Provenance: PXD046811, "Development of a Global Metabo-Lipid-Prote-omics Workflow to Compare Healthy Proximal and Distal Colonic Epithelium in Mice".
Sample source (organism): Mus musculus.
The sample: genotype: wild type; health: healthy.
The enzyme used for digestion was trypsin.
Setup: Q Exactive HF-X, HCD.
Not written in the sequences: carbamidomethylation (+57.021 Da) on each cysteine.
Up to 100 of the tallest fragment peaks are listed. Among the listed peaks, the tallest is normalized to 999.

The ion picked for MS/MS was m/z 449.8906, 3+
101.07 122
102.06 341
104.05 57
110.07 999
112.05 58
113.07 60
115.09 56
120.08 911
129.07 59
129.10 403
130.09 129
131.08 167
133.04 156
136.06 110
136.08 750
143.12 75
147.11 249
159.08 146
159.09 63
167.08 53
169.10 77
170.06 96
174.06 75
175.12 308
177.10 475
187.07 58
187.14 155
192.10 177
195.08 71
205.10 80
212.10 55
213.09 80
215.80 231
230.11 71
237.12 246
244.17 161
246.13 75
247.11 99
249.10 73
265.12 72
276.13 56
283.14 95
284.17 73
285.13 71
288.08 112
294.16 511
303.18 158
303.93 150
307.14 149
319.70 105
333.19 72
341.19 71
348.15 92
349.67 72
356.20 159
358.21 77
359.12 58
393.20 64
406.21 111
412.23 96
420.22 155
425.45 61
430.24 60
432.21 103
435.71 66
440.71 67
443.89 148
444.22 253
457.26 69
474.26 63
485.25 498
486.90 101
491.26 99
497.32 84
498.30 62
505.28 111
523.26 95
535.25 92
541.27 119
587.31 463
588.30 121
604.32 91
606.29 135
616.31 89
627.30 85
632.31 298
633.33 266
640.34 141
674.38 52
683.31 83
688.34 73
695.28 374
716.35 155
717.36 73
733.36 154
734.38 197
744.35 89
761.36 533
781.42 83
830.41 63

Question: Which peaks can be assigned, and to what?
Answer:
| m/z | ion |
|---|---|
| 101.07 | immonium Q |
| 102.06 | immonium E |
| 110.07 | immonium H |
| 120.08 | immonium F |
| 175.12 | y1 |
| 294.16 | y4^2 |
| 303.18 | y2 |
| 349.67 | y5-18^2 |
| 356.20 | b3 |
| 432.21 | y6^2 |
| 440.71 | b7-18^2 |
| 443.89 | precursor-18^3 |
| 444.22 | precursor-17^3 |
| 457.26 | a4 |
| 485.25 | b4 |
| 587.31 | y4 |
| 604.32 | a5 |
| 632.31 | b5 |
| 716.35 | y5 |
| 733.36 | a6 |
| 761.36 | b6 |

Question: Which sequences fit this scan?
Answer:
#1 RQAEFEHFQR, probability 0.99

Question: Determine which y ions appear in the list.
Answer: y1, y2, y4, y5 and y6.

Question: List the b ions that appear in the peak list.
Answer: b3, b4, b5 and b6.

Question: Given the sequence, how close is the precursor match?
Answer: With a calculated m/z of 449.8899, the error comes to +1.5 ppm.